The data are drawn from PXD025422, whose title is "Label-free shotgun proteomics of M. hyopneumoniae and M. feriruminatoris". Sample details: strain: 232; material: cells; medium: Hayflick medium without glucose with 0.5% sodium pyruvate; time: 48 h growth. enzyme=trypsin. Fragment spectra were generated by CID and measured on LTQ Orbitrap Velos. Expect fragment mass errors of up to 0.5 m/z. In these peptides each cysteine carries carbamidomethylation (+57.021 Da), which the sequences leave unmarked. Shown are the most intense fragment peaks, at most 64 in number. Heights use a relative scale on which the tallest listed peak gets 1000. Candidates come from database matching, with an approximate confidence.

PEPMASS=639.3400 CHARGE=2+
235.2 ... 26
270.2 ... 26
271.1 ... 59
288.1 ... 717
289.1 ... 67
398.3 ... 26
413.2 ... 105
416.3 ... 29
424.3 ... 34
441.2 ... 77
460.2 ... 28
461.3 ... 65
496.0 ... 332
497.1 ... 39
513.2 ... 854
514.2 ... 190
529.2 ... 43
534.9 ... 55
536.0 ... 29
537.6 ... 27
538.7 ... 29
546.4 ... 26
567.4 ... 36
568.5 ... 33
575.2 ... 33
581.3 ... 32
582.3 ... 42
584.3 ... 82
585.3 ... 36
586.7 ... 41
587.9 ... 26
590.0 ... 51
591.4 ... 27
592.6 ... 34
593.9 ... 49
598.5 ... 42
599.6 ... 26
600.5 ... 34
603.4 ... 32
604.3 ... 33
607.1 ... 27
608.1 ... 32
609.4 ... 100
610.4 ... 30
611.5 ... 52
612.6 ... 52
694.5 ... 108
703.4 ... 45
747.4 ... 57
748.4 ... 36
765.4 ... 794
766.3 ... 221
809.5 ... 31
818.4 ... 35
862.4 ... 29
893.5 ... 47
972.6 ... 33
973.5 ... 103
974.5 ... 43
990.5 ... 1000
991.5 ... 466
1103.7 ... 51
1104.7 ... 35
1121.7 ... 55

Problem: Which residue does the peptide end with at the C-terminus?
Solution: Arginine, symbol R.

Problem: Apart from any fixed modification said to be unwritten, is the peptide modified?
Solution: No, there is none to report.

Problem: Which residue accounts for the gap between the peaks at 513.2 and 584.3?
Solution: Measured gap 71.1 versus residue mass 71.0: a match to alanine (A).

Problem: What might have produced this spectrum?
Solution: RLQDAPHGDLR (prob. 0.99)

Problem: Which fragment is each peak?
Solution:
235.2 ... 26 [?]
270.2 ... 26 [?]
271.1 ... 59 [y2-NH3]
288.1 ... 717 [y2]
289.1 ... 67 [?]
398.3 ... 26 [b3]
413.2 ... 105 [?]
416.3 ... 29 [?]
424.3 ... 34 [?]
441.2 ... 77 [?]
460.2 ... 28 [y4]
461.3 ... 65 [?]
496.0 ... 332 [b9^2 or y9-H2O^2]
497.1 ... 39 [?]
513.2 ... 854 [b4]
514.2 ... 190 [b4 M+1]
529.2 ... 43 [?]
534.9 ... 55 [?]
536.0 ... 29 [?]
537.6 ... 27 [?]
538.7 ... 29 [?]
546.4 ... 26 [?]
567.4 ... 36 [b5-NH3]
568.5 ... 33 [?]
575.2 ... 33 [?]
581.3 ... 32 [?]
582.3 ... 42 [?]
584.3 ... 82 [b5]
585.3 ... 36 [b5 M+1]
586.7 ... 41 [?]
587.9 ... 26 [?]
590.0 ... 51 [?]
591.4 ... 27 [?]
592.6 ... 34 [?]
593.9 ... 49 [?]
598.5 ... 42 [?]
599.6 ... 26 [?]
600.5 ... 34 [?]
603.4 ... 32 [?]
604.3 ... 33 [?]
607.1 ... 27 [?]
608.1 ... 32 [?]
609.4 ... 100 [?]
610.4 ... 30 [?]
611.5 ... 52 [?]
612.6 ... 52 [?]
694.5 ... 108 [y6]
703.4 ... 45 [?]
747.4 ... 57 [y7-H2O]
748.4 ... 36 [?]
765.4 ... 794 [y7]
766.3 ... 221 [y7 M+1]
809.5 ... 31 [?]
818.4 ... 35 [b7]
862.4 ... 29 [y8-H2O]
893.5 ... 47 [?]
972.6 ... 33 [b9-H2O]
973.5 ... 103 [b9-NH3]
974.5 ... 43 [b9-NH3 M+1]
990.5 ... 1000 [b9]
991.5 ... 466 [b9 M+1]
1103.7 ... 51 [?]
1104.7 ... 35 [?]
1121.7 ... 55 [y10]